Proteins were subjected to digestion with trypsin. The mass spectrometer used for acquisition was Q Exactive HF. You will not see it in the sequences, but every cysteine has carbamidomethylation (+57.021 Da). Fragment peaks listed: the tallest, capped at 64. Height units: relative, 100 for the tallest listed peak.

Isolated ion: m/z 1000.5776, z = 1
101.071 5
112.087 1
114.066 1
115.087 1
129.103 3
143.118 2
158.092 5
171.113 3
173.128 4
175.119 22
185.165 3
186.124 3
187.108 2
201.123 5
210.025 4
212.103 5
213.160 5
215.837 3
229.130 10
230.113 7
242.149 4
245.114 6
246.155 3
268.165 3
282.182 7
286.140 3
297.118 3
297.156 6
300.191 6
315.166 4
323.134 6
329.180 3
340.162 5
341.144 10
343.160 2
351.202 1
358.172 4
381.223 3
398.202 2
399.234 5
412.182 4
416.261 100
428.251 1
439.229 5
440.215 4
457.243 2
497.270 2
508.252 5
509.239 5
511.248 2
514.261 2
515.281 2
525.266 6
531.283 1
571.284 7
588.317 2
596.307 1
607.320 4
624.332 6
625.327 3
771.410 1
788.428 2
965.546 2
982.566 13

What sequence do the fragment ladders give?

The neutral mass of the precursor (m/z 1000.5776, 1+) is 999.570 Da.

From the C-terminus, the y series, with water plus one proton (19.018) as its origin:
y1 175.119: +156.101 = R
y2 246.155: +71.036 = A
y4 416.261: +170.106 = maybe A + V, or G + L/I; order not shown
y5 531.283: +115.022 = D
y6 588.317: +57.034 = G
y8 788.428: +200.111 = maybe L/I + S, or T + V; order not shown
Gap from the last y ion to MH+: 212.15 = maybe L/I + V; order not shown

The b ladder begins at 1.007 (a proton) and is read from the N-terminus:
b2 213.160: +212.153 = maybe L/I + V; order not shown
b3 300.191: +87.031 = S

Joining the ladders at b 300.191 and y 588.317: 113.08 = L/I

From these steps alone: {212.153}SLGD{170.106}AR. L is written for L/I.

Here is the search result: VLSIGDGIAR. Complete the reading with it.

212.153 Da is VL, whose residues add up to 212.152.
170.106 Da is GI, whose residues add up to 170.106.
The peptide's calculated mass is 999.571 Da.

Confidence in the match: almost certain, 99%
Identified fragments: y1 +R 175.119, y2 +A 246.155, y4 +GI 416.261, y5 +D 531.283, y6 +G 588.317, y8 +SI 788.428, b2 +VL 213.160, b3 +S 300.191, y5-NH3 514.261, y6-NH3 571.284, y8-NH3 771.410, b7-H2O 624.332, a2 185.165, precursor-H2O 982.566, IG-CO internal 143.118, IG internal 171.113, LS-CO internal 173.128, LS internal 201.123, GIA internal 242.149, IGD internal 286.140, IGDG internal 343.160, immonium R-NH3 112.087